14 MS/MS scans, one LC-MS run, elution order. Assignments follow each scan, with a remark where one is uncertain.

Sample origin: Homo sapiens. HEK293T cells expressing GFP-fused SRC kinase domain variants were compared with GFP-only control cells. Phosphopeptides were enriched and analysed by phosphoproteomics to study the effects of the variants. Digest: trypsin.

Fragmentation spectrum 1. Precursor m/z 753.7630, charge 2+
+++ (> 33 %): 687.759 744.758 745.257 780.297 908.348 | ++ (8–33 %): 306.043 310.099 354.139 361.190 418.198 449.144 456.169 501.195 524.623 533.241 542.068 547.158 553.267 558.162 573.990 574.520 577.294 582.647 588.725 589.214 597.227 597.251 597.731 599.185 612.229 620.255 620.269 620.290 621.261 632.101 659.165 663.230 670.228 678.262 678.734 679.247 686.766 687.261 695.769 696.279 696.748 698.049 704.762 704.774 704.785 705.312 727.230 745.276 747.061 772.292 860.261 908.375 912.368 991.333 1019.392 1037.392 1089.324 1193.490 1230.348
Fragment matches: 361.190 [y3 +EGR]; 418.198 [y4 +G]; 533.241 [y5 +D]; 620.269 [y6 +S]; 780.297 [y7 +C[+57.0215]]; 908.348 [y8 +Q]; 1037.392 [y9 +E]; 727.230 [b6]; 1089.324 [b9 +C[+57.0215]SD]; 1019.392 [y9-H2O]; 597.227 [y11-H3PO4 2+]; 501.195 [b5-H3PO4]; 991.333 [b9-H3PO4]; 704.774 [parent-H3PO4 2+]; 744.758 [parent-H2O 2+]; 745.257 [parent-NH3 2+]
Best candidate: QSSS[+79.9663]EQC[+57.0215]SDGEGR - 50%; alternatively QSS[+79.9663]SEQC[+57.0215]SDGEGR - 30%; alternatively QS[+79.9663]SSEQC[+57.0215]SDGEGR - 15%

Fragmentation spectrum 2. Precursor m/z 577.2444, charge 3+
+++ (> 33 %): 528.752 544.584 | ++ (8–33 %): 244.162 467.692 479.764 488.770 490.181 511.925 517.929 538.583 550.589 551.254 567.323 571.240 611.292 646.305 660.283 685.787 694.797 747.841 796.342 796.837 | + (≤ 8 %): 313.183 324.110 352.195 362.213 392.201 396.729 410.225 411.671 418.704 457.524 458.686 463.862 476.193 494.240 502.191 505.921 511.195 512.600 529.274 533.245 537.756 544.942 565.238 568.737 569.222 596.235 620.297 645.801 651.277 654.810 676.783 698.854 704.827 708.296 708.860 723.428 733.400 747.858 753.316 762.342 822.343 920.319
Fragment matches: 244.162 [y2 +PK]; 796.342 [y6]; 753.316 [y12 2+]; 796.837 [y13 2+ +S]; 467.692 [b8 2+]; 596.235 [b10 2+ +PC[+57.0215]]; 660.283 [b11 2+ +K]; 313.183 [y3-H3PO4]; 747.841 [y13-H3PO4 2+]; 418.704 [b8-H3PO4 2+]; 458.686 [b8-H2O 2+]; 611.292 [b11-H3PO4 2+]; 651.277 [b11-H2O 2+]; 694.797 [b12-H3PO4 2+]; 544.584 [parent-H3PO4 3+]; 571.240 [parent-H2O 3+]
Best candidate: HSDSIARS[+79.9663]PC[+57.0215]KS[+79.9663]PK - 70%; alternatively HSDS[+79.9663]IARSPC[+57.0215]KS[+79.9663]PK - 15%; alternatively HS[+79.9663]DSIARSPC[+57.0215]KS[+79.9663]PK - 5%

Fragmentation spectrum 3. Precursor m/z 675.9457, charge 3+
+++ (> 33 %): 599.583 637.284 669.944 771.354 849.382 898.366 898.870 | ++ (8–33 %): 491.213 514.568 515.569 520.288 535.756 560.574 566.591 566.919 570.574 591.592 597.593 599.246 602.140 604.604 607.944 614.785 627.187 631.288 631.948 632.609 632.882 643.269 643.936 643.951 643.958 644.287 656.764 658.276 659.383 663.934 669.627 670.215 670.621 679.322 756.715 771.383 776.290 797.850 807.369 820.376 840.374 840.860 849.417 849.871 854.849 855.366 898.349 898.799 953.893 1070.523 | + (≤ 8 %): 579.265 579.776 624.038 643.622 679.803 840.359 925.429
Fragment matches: 1070.523 [y9]; 535.756 [y9 2+]; 579.265 [y10 2+ +S]; 614.785 [y11 2+ +A]; 679.322 [y12 2+ +E]; 771.354 [y14 2+ +PS]; 854.849 [y15 2+ +S[+79.9663]]; 898.366 [y16 2+ +S]; 599.246 [y16 3+]; 925.429 [y8-NH3]; 849.382 [y16-H3PO4 2+]; 953.893 [y17-H2O 2+]; 669.944 [parent-H2O 3+]; 898.870 [y16 2+ M+1]
Best candidate: TESS[+79.9663]PSEASQHSMQSPQK - 85%
Mods: phosphorylation on S4

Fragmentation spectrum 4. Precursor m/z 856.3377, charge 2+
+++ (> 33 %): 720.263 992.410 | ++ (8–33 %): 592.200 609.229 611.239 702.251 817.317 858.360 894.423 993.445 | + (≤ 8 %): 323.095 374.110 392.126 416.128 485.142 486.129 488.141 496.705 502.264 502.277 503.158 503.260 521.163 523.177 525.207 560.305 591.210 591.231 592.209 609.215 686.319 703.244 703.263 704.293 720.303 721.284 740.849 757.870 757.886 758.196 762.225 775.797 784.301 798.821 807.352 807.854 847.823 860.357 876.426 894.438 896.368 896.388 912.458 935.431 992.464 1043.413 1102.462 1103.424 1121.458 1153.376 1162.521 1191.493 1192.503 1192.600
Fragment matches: 502.264 [y4]; 992.410 [y8]; 496.705 [y8 2+]; 1191.493 [y10 +AQ]; 704.293 [y12 2+ +SE]; 784.301 [y13 2+ +C[+57.0215]]; 392.126 [b4]; 521.163 [b5 +E]; 592.200 [b6 +A]; 720.263 [b7 +Q]; 817.317 [b8 +P]; 1043.413 [b10 +PE]; 894.438 [y8-H3PO4]; 1102.462 [y9-H2O]; 1103.424 [y9-NH3]; 775.797 [y13-NH3 2+]; 374.110 [b4-H2O]; 503.158 [b5-H2O]; 702.251 [b7-H2O]; 703.244 [b7-NH3]; 896.368 [b9-H2O]; 807.352 [parent-H3PO4 2+]; 847.823 [parent-NH3 2+]; 807.854 [parent-H3PO4 2+ M+1]; 1192.503 [y10 M+1]
Best candidate: SGC[+57.0215]SEAQPPES[+79.9663]PETR - 98%
Mods: carbamidomethylation on C3 and phosphorylation on S11

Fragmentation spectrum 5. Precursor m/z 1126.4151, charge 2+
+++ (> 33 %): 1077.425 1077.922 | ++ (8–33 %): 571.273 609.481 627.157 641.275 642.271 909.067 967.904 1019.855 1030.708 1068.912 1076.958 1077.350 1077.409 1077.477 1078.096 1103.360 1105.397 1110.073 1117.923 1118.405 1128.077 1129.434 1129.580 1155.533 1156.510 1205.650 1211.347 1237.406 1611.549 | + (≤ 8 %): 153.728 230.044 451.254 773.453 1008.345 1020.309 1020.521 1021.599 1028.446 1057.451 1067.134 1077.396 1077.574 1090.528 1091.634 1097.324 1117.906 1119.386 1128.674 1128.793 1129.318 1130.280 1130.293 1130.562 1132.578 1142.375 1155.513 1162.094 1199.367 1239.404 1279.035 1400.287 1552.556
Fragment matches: 1097.324 [y8]; 1211.347 [y9 +N]; 1611.549 [y13]; 641.275 [b5]; 1155.513 [b10]; 1552.556 [b13 +S[+79.9663]DD]; 1077.425 [parent-H3PO4 2+]; 1117.906 [parent-NH3 2+]; 1077.922 [parent-H3PO4 2+ M+1]; 1118.405 [parent-NH3 2+ M+1]; 1156.510 [b10 M+1]
Best candidate: TLHC[+57.0215]EGTEINS[+79.9663]DDEQES[+79.9663]K - 60%

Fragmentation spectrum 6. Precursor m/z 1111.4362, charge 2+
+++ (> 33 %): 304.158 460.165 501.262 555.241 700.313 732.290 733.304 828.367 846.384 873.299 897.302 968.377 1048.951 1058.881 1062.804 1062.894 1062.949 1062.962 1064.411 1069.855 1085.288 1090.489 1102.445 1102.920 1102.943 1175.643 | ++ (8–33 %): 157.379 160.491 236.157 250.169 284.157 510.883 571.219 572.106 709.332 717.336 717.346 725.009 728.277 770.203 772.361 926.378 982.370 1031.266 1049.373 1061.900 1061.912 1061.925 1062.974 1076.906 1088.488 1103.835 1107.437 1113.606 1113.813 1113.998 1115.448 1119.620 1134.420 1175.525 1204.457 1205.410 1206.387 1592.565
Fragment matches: 304.158 [y2 +ER]; 873.299 [y7]; 1592.565 [y14]; 501.262 [b5]; 717.346 [b7 +ES]; 846.384 [b8 +E]; 1088.488 [b10 +NQ]; 1175.525 [b11 +S]; 700.313 [b7-NH3]; 828.367 [b8-H2O]; 1102.445 [parent-H2O 2+]; 1102.920 [parent-NH3 2+]; 460.165 [int. NESE]; 1102.943 [parent-H2O 2+ M+1]
Best candidate: SSLVNESENQSSSSDS[+79.9663]EAER - 65%; alternatively SSLVNESENQSSSS[+79.9663]DSEAER - 10%; alternatively SSLVNESENQSS[+79.9663]SSDSEAER - 5%; alternatively SSLVNESENQSSS[+79.9663]SDSEAER - 5%

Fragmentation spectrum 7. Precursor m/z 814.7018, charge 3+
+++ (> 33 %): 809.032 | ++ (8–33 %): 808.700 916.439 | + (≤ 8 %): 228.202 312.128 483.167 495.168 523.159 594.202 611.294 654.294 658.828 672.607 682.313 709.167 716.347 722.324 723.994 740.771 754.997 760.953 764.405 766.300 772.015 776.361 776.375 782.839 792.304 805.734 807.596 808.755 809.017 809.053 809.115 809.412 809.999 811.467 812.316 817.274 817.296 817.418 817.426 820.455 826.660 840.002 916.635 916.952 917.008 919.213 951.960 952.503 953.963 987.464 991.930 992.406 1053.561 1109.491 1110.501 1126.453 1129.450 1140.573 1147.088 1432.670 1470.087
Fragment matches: 817.418 [y7]; 658.828 [y11 2+]; 716.347 [y12 2+ +D]; 916.439 [y16 2+]; 951.960 [y17 2+ +A]; 772.015 [y20 3+ +PAY[+79.9663]]; 1126.453 [b10]; 523.159 [b4-NH3]; 594.202 [b5-NH3]; 792.304 [b7-NH3]; 808.700 [parent-H2O 3+]; 809.032 [parent-NH3 3+]; 483.167 [int. PAY[+79.9663]A]
Best candidate: QPAY[+79.9663]APTTTDHQPHPNYPAQK - 90%
Mods: phosphorylation on Y4

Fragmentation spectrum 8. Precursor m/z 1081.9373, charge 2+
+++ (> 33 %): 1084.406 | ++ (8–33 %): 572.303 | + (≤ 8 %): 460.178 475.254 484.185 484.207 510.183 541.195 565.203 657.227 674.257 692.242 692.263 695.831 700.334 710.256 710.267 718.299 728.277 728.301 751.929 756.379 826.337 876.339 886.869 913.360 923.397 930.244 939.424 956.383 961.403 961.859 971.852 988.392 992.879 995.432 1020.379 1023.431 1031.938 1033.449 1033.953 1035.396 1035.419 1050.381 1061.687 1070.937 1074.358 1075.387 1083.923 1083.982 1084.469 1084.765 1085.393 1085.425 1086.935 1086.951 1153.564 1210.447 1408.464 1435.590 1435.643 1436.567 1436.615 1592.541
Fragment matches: 475.254 [y5]; 572.303 [y6 +P]; 756.379 [y8 +PS]; 923.397 [y9 +S[+79.9663]]; 1435.590 [y14]; 718.299 [y14 2+]; 886.869 [y17 2+ +SSY]; 565.203 [b6]; 728.277 [b7 +Y]; 710.267 [b7-H2O]
Best candidate: STDSSSYPSPC[+57.0215]AS[+79.9663]PSPPSSGK - 75%; alternatively STDSSSYPSPC[+57.0215]ASPS[+79.9663]PPSSGK - 10%; alternatively STDSSSYPS[+79.9663]PC[+57.0215]ASPSPPSSGK - 5%

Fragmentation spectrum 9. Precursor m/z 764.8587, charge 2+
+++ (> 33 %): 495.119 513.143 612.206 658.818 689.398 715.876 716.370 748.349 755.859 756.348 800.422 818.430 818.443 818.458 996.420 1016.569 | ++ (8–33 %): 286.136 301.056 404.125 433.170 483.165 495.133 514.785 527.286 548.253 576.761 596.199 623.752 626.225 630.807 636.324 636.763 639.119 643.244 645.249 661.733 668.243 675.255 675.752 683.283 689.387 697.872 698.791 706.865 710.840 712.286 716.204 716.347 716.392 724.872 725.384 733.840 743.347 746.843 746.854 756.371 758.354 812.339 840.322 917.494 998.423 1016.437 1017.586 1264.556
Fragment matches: 818.443 [y8]; 996.420 [b8]; 800.422 [y8-H2O]; 514.785 [y10-NH3 2+]; 715.876 [parent-H3PO4 2+]; 755.859 [parent-H2O 2+]; 756.348 [parent-NH3 2+]
Best candidate: RC[+57.0215]S[+79.9663]RAVEGSGLTR - 35%; alternatively RC[+57.0215]SRAVEGS[+79.9663]GLTR - 20%

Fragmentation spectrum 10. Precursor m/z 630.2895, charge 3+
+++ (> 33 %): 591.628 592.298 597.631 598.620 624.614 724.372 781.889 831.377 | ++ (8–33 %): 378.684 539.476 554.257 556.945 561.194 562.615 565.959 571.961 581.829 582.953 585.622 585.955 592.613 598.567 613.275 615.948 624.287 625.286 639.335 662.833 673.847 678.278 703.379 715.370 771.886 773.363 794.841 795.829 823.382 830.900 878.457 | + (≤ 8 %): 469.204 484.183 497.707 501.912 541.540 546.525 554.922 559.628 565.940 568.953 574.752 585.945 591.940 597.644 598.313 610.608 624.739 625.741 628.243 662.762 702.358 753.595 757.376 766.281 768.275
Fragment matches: 878.457 [y8]; 581.829 [y10 2+ +RK]; 639.335 [y11 2+ +D]; 773.363 [y13 2+ +TS[+79.9663]]; 554.257 [y14 3+ +D]; 628.243 [b10 2+]; 673.847 [y12-H3PO4 2+]; 724.372 [y13-H3PO4 2+]; 781.889 [y14-H3PO4 2+]; 497.707 [b8-NH3 2+]; 597.631 [parent-H3PO4 3+]; 624.287 [parent-H2O 3+]; 624.614 [parent-NH3 3+]
Best candidate: DLDTS[+79.9663]DRKEDVLSTSK - 85%
Mods: phosphorylation on S5

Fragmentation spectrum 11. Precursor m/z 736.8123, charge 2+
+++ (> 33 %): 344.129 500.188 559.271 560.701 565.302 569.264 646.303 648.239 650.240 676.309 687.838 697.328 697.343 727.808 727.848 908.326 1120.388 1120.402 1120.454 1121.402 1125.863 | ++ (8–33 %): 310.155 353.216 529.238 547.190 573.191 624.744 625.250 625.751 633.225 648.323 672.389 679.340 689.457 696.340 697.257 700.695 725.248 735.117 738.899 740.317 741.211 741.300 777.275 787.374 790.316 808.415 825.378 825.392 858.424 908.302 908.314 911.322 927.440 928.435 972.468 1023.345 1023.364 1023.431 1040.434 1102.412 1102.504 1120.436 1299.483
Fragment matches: 547.190 [y3 +Y[+79.9663]ER]; 648.239 [y4 +T]; 777.275 [y5 +E]; 908.326 [y6 +M]; 1023.345 [y7 +D]; 1120.402 [y8 +P]; 560.701 [y8 2+]; 624.744 [y9 2+ +K]; 353.216 [b3 +[-17.0265]-QIK]; 565.302 [b5 +PD]; 696.340 [b6 +M]; 825.378 [b7 +E]; 1102.412 [y8-H2O]; 727.808 [parent-H2O 2+]; 344.129 [int. PDM]; 625.250 [y9 2+ M+1]; 625.751 [y9 2+ M+2]; 1121.402 [y8 M+1]
Best candidate: [-17.0265]-QIKPDMETY[+79.9663]ER - 99%
Mods: cyclisation to pyroglutamate on the N-terminus and phosphorylation on Y9

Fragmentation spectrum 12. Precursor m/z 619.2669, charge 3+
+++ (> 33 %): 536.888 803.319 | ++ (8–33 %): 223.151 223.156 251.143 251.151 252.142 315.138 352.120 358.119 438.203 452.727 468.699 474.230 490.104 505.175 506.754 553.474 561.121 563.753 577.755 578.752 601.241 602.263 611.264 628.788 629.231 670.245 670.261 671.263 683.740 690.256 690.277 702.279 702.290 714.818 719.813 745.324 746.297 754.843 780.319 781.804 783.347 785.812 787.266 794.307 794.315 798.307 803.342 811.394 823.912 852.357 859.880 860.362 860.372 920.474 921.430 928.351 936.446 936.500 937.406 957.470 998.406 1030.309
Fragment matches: 601.241 [y4]; 702.290 [y5 +T]; 468.699 [y7 2+ +PH]; 690.277 [y10 2+ +SLY[+79.9663]]; 803.319 [y12 2+ +PE]; 859.880 [y13 2+ +L]; 251.151 [b2 +HL]; 577.755 [b9 2+]; 746.297 [y11-NH3 2+]; 794.315 [y12-H2O 2+]; 798.307 [b12-NH3 2+]; 223.156 [a2]; 670.245 [int. PESLY[+79.9663]]
Best candidate: HLPESLY[+79.9663]PHTY[+79.9663]NPK - 90%
Mods: phosphorylation on Y7 and phosphorylation on Y11

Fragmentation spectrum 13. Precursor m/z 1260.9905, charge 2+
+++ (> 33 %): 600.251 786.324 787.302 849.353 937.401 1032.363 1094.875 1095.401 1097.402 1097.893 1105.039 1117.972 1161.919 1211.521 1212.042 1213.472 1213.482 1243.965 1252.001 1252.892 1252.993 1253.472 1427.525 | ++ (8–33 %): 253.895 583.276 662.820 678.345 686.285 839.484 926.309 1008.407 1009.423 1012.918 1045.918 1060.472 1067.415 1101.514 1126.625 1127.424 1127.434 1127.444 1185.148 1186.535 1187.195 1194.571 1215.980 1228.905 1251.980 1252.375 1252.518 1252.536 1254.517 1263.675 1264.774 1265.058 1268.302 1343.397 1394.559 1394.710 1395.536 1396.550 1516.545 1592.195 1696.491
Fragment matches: 600.251 [y4]; 786.324 [y6 +DA]; 1127.434 [y9 +PDE]; 1427.525 [y12 +NGE]; 686.285 [b5]; 849.353 [b6 +Y]; 1394.559 [b12]; 1095.401 [y18-H2O 2+]; 1251.980 [parent-H2O 2+]
Best candidate: TVIEY[+79.9663]YSASNGEPDEDAYDM[+15.9949]R - 85%
Mods: phosphorylation on Y5 and oxidation on M20

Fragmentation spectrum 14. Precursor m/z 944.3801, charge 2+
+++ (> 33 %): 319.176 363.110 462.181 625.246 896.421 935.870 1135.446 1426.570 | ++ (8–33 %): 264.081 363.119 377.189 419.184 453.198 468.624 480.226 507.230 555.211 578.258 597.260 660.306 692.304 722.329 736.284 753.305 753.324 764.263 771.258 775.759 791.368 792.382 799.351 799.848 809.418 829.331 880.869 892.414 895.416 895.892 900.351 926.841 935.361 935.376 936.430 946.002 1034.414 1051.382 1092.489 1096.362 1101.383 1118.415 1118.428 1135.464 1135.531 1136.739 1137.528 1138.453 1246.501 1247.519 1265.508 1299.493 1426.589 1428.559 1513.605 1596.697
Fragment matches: 507.230 [y4]; 578.258 [y5 +A]; 692.304 [y6 +N]; 791.368 [y7 +V]; 1034.414 [y8 +Y[+79.9663]]; 1135.446 [y9 +T]; 1426.570 [y11 +YQ]; 1596.697 [y13 +AV]; 363.119 [b3 +C[+57.0215]MA]; 462.181 [b4 +V]; 625.246 [b5 +Y]; 753.305 [b6 +Q]; 1118.428 [y9-NH3]; 1246.501 [y10-NH3]; 736.284 [b6-NH3]; 264.081 [a2]; 935.376 [parent-H2O 2+]; 935.870 [parent-NH3 2+]
Best candidate: C[+57.0215]MAVYQTY[+79.9663]VNAMNDK - 99%
Mods: carbamidomethylation on C1 and phosphorylation on Y8